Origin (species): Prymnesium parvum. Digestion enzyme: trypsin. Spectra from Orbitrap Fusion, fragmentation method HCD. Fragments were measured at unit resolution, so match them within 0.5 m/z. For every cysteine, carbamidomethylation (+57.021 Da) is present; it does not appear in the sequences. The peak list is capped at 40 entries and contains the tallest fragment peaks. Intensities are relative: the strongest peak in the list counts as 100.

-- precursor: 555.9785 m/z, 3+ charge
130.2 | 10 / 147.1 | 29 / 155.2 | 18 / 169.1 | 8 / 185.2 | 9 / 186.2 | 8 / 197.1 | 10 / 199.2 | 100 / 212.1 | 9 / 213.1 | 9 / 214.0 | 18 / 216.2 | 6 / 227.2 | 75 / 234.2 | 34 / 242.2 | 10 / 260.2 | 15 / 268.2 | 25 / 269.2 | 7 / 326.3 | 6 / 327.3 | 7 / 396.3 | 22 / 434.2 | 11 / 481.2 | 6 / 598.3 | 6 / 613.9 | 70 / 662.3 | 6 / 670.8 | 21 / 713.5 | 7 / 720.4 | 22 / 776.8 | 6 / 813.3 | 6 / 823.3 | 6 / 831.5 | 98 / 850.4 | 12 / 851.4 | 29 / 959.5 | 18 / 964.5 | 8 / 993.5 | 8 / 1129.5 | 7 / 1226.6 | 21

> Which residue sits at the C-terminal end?
Lysine, symbol K.

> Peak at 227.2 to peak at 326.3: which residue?
Here the gap is 99.1, a match for valine (V) with its residue mass of 99.1.

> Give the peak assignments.
147.1 [y1+], 234.2 [y2+], 434.2 [y4+], 831.5 [y8+], 959.5 [y9+], 1129.5 [y11+], 1226.6 [y12+], 613.9 [y12++], 670.8 [y13++], 720.4 [y14++], 776.8 [y15++], 227.2 [b2+], 326.3 [b3+], 130.2 [y1-NH3+], 216.2 [y2-H2O+], 813.3 [y8-H2O+], 199.2 [a2+]

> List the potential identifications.
1. LLVNPGLKPGGWAESK: very high

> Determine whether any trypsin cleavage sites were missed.
The peptide contains none.